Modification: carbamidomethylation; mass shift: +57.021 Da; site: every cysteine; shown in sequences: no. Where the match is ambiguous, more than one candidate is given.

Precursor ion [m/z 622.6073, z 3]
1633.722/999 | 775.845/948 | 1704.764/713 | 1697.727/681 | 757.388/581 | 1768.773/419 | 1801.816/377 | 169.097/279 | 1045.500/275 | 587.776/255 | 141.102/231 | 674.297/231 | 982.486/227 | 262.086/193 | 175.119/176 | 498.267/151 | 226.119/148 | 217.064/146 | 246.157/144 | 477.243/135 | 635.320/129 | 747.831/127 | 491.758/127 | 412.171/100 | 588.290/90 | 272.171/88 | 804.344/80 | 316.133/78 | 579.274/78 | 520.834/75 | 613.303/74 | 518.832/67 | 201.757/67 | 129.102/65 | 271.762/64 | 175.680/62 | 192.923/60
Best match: PAM[+15.9949]GFGDEPAREDSNTR
Reliability: 90%
Molecular formula: C75H116N24O30S | Matched intensity: 59% | Cleavages seen: 7 of 16 | Source protein: ATP-dependent protease ATPase subunit HslU (hslU, Q9HUC5) | Residues: 140-156 | Protein's organism: Pseudomonas aeruginosa | Precursor neutral mass: 1864.800 Da | Order not shown by the fragments: G4-D7, P9-D13, S14-T16
Peak labels:
| m/z | ion |
|---|---|
| 141.102 | a2 |
| 169.097 | b2 |
| 175.119 | y1 |
| 316.133 | b3 |
| 477.243 | y4 |
| 587.776 | y10^2 |
| 775.845 | y14^2 |
| 1045.500 | y9 |
| 1633.722 | y15-64 |
| 1697.727 | y15 |
| 1704.764 | y16-64 |
| 1768.773 | y16 |

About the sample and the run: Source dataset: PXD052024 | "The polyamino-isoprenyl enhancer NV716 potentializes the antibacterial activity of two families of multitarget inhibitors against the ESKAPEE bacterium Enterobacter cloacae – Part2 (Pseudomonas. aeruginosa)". The origin of the sample is Pseudomonas aeruginosa BWHPSA046. enzyme=trypsin. Acquired on Q Exactive Plus. Processing: isotope clusters collapsed and converted to charge 1; other peaks left as measured.